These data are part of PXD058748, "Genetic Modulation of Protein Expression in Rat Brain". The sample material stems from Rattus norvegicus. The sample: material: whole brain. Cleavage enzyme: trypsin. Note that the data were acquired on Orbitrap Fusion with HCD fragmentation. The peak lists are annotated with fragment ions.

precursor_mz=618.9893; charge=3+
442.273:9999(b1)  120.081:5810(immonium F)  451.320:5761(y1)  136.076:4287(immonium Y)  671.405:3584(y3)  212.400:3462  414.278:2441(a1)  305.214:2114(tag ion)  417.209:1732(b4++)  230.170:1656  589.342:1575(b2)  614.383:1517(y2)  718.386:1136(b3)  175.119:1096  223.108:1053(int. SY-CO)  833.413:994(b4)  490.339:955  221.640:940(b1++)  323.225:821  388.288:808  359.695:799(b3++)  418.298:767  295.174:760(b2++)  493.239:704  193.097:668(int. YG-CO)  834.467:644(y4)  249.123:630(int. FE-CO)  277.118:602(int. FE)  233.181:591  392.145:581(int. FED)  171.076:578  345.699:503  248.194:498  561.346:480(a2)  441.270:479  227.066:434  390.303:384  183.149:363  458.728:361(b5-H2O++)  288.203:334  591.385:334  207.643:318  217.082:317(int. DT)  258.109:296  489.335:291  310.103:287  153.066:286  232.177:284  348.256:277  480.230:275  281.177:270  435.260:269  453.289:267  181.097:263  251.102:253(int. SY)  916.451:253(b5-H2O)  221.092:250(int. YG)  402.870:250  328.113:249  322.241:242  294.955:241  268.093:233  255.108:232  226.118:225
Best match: [+304.2071]-HFEDTSYGYK[+304.2071] - very high
Chemical formula: C73[13C]14H125N15[15N]4O25 | Intensity explained: 71% | Protein match: Sestrin 1 (Sesn1, A0A8I6AEX8) | Taxon: Rattus norvegicus | Precursor neutral mass: 1853.946 Da